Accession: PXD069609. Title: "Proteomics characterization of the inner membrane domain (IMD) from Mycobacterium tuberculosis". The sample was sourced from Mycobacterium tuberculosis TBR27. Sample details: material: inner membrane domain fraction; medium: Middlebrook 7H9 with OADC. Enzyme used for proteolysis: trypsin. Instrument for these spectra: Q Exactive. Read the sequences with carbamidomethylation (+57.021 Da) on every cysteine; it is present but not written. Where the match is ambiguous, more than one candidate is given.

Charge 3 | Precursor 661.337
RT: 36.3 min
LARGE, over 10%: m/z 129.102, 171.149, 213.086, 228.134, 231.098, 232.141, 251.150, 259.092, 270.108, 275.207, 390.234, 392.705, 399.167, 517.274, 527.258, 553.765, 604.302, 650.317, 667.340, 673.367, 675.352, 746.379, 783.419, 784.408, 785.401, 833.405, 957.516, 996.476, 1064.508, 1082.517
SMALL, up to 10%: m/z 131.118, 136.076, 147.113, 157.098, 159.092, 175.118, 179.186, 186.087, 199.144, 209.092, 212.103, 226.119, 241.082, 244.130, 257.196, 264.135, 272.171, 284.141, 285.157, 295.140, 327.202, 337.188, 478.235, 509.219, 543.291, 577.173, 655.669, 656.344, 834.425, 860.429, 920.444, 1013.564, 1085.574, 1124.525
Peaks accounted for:
| m/z | ion |
|---|---|
| 147.113 | y1 |
| 275.207 | y2 |
| 390.234 | y3 |
| 673.367 | y5 |
| 337.188 | y5++ |
| 957.516 | y8 |
| 1085.574 | y10 |
| 543.291 | y10++ |
| 259.092 | b2 |
| 1082.517 | b11 |
| 129.102 | y1-H2O |
| 257.196 | y2-H2O |
| 656.344 | y5-NH3 |
| 783.419 | y6-H2O |
| 392.705 | y6-NH3++ |
| 241.082 | b2-H2O |
| 667.340 | b6-H2O |
| 1064.508 | b11-H2O |
| 231.098 | a2 |
| 186.087 | GAG internal |
| 228.134 | AGV internal |
| 270.108 | PDG internal |
| 285.157 | GVQ internal |
| 399.167 | PWD internal |
| 527.258 | PWDK internal |
| 159.092 | imm(W) |
Peptide matches:
1) EELKANPDGAGVQPWDKK (prob. 90%)
Elemental formula: C87H136N24O29; Calculated monoisotopic mass: 1980.9905 Da; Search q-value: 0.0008; From protein: Fatty acid oxidation complex subunit alpha (fadJ, A0A045IX35); Residues: 207-224; Taxon: Mycobacterium tuberculosis; Precursor neutral mass: 1980.989 Da; Order not fixed by the main ion series: L3-D8, G9-A10, V12-Q13, P14-W15